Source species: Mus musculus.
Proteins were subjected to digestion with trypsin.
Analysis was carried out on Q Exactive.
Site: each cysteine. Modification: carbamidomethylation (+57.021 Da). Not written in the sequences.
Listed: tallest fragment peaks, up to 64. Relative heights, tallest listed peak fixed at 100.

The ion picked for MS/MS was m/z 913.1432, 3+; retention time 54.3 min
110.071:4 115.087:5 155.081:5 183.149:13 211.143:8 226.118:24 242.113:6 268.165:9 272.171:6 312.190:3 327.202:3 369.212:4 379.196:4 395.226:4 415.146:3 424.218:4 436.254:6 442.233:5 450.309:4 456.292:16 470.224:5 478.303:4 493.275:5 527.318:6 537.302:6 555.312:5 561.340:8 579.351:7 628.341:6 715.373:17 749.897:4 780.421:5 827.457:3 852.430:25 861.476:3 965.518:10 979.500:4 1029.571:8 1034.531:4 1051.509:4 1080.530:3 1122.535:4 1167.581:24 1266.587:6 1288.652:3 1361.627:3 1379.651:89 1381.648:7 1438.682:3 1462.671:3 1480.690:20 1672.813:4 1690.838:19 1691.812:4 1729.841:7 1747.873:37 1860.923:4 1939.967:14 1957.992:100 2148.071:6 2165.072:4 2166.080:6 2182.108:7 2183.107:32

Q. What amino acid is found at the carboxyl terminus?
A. Arginine (R)

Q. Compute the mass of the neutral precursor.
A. It comes to 2736.408 Da, via (m/z − 1.00728) × 3.

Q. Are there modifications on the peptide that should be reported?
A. No, none.

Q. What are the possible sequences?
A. LSSGPLPQPLGPLTPDSDIHSGDALPR (confidence 0.99)

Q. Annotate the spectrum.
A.
272.171  y2
456.292  y4
628.341  y6
715.373  y7
852.430  y8
965.518  y9
1080.530  y10
1167.581  y11
1379.651  y13
1480.690  y14
1690.838  y16
1747.873  y17
1860.923  y18
1957.992  y19
979.500  y19++
2183.107  y21
442.233  b5
555.312  b6
780.421  b8
1361.627  y13-H2O
1672.813  y16-H2O
1729.841  y17-H2O
1939.967  y19-H2O
1034.531  y20-H2O++
2165.072  y21-H2O
2166.080  y21-NH3
424.218  b5-H2O
537.302  b6-H2O
1029.571  b11-H2O
527.318  a6
155.081  GP internal
183.149  PL-CO internal
211.143  PL internal
226.118  PQ internal
242.113  SGP internal
268.165  GPL internal
312.190  PLT internal
369.212  GPLT internal
415.146  PDSD internal
436.254  PLPQ internal
478.303  PLGPL internal
493.275  PQPLG internal
579.351  PLGPLT internal
110.071  H immonium

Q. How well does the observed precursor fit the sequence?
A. Compared with the calculated m/z (913.1434), the error amounts to -0.2 ppm.